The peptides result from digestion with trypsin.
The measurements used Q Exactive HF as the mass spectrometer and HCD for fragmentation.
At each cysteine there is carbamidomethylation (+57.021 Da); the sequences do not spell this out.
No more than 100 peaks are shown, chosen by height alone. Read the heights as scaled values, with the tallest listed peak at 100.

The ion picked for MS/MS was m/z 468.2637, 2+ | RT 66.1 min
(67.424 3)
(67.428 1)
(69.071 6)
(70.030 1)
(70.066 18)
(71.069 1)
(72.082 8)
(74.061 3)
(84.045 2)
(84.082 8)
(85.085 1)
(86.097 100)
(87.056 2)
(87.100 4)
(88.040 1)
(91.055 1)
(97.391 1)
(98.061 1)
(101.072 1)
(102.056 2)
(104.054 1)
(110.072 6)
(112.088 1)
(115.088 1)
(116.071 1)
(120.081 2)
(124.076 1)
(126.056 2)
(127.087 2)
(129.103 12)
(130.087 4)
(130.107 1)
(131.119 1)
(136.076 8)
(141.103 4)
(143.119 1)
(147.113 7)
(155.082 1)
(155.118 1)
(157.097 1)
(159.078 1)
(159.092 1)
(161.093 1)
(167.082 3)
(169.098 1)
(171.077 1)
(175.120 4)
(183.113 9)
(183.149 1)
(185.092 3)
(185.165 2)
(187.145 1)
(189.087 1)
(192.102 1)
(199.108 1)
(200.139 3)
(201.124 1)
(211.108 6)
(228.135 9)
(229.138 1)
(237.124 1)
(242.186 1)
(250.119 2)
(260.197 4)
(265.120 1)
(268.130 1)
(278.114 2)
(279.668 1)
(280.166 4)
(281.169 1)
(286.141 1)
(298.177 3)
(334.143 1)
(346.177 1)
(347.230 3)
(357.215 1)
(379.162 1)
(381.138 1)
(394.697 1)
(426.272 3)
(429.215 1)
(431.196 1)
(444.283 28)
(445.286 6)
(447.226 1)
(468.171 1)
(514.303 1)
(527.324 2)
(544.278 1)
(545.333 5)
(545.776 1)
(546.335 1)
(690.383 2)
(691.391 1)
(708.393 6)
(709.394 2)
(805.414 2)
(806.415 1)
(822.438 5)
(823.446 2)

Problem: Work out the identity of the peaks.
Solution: 70.07 [immonium P], 71.07 [immonium P 13C], 74.06 [immonium T], 84.08 [immonium K-NH3], 85.09 [immonium K-NH3 13C], 86.10 [immonium L/I], 87.06 [immonium N], 87.10 [immonium L/I 13C], 129.10 [y1-H2O], 130.09 [y1-NH3], 130.11 [y1-H2O 13C], 136.08 [immonium Y], 147.11 [y1], 157.10 [PS-CO internal], 167.08 [PS-H2O internal], 183.11 [SL-H2O internal], 185.09 [PS internal], 199.11 [TP internal], 200.14 [a2], 201.12 [SL internal], 211.11 [b2-NH3], 228.14 [b2], 229.14 [b2 13C], 237.12 [YT-CO internal], 242.19 [y2-H2O], 250.12 [NY-CO internal], 260.20 [y2], 265.12 [YT internal], 268.13 [TPS-H2O internal], 278.11 [NY internal], 280.17 [PSL-H2O internal], 281.17 [PSL-H2O internal 13C], 286.14 [TPS internal], 298.18 [PSL internal], 347.23 [y3], 379.16 [NYT internal], 426.27 [y4-H2O], 444.28 [y4], 445.29 [y4 13C], 527.32 [y5-H2O], 545.33 [y5], 546.34 [y5 13C], 690.38 [y6-H2O], 691.39 [y6-H2O 13C], 708.39 [y6], 709.39 [y6 13C], 805.41 [y7-NH3], 806.42 [y7-NH3 13C], 822.44 [y7], 823.45 [y7 13C]

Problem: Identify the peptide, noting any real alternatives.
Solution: INYTPSLK
Estimated confidence: confident, 99%

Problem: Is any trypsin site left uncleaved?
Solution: No, none.

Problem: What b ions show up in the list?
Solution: b2.

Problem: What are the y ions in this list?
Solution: y1, y2, y3, y4, y5, y6 and y7.